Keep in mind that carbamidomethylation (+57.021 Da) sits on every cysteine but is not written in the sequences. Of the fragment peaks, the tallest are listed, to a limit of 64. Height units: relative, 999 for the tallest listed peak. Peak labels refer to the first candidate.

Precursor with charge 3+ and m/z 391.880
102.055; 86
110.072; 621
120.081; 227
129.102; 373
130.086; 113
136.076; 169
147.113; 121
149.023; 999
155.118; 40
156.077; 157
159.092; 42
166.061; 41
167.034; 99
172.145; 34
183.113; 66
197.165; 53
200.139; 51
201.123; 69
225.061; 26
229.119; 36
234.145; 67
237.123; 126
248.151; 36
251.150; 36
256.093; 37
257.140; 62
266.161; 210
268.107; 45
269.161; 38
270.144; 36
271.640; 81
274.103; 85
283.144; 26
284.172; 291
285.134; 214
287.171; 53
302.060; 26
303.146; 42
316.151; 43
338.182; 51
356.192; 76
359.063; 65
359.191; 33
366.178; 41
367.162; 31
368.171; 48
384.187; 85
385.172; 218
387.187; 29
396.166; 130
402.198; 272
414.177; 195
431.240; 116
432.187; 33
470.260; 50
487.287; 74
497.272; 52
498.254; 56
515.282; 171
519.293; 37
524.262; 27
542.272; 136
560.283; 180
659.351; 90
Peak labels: 147.113 y1 +K | 284.172 y2 +H | 431.240 y3 +F | 560.283 y4 +E | 659.351 y5 +V | 200.139 b2 +KA | 287.171 b3 +S | 402.198 b4 +D | 515.282 b5 +L | 129.102 y1-H2O | 130.086 y1-NH3 | 266.161 y2-H2O | 542.272 y4-H2O | 271.640 y4-H2O²⁺ | 183.113 b2-NH3 | 269.161 b3-H2O | 270.144 b3-NH3 | 384.187 b4-H2O | 385.172 b4-NH3 | 497.272 b5-H2O | 498.254 b5-NH3 | 172.145 a2 | 487.287 a5 | 201.123 int DL-CO | 229.119 int DL | 256.093 int ASD-H2O | 257.140 int FH-CO | 274.103 int ASD | 285.134 int FH | 316.151 int SDL | 387.187 int ASDL | 396.166 int EFH-H2O | 414.177 int EFH | 102.055 immonium E | 110.072 immonium H | 120.081 immonium F
Suggested sequence: KASDLVEFHK - almost certain, 99%
Molecular formula: C53H84N14O16
Bond coverage: 8 of 9
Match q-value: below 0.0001
Protein: Ectonucleotide pyrophosphatase/phosphodiesterase family member 7 (Enpp7, Q3TIW9)
Protein positions: 252-261
Taxon: Mus musculus
Observed mass: 1172.618 Da
Order not fixed by the main ion series: K1-A2

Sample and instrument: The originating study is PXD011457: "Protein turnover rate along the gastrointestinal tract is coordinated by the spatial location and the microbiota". Organism: Mus musculus. Digestion was done with trypsin. Acquired with HCD fragmentation.